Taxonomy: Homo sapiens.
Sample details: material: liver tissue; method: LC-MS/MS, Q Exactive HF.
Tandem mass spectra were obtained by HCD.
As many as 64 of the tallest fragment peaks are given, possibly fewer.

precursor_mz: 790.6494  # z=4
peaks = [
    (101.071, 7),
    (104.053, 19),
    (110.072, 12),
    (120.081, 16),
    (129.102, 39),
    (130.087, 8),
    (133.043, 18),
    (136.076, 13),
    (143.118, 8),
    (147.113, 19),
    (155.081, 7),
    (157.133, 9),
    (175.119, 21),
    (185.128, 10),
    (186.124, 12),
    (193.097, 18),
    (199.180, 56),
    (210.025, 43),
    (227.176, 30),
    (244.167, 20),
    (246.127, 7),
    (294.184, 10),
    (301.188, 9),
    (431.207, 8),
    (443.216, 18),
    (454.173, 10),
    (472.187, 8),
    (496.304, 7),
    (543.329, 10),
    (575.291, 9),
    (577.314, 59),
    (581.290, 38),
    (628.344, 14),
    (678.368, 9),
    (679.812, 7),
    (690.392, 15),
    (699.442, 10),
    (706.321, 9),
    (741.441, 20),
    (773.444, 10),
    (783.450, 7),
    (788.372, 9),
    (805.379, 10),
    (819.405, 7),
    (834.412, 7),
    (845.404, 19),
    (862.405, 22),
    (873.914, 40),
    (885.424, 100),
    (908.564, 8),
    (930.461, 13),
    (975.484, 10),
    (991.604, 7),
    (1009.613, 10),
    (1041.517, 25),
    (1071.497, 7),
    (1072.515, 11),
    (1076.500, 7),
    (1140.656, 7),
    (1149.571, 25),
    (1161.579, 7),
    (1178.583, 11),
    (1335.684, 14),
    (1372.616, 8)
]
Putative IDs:
* LIASGKPVAATMC[+57.0215]IGPEGDLHGVPPGEC[+57.0215]AVR, 90%
Chemical formula: C135H223N39O42S3
Theoretical neutral mass: 3158.5675 Da
Intensity explained: 41%
Protein's organism: Homo sapiens
Identified fragments: 104.053 -> imm M; 110.072 -> imm H; 133.043 -> imm C(cam); 175.119 -> y1; 199.180 -> a2; 227.176 -> b2; 294.184 -> int VPP; 443.216 -> y8^2+; 496.304 -> b11-18^2+; 788.372 -> y7; 845.404 -> y16^2+; 873.914 -> y17^2+; 885.424 -> y8; 908.564 -> b10; 930.461 -> y18^2+; 991.604 -> b11-18; 1009.613 -> b11; 1041.517 -> y10; 1140.656 -> b12; 1178.583 -> y11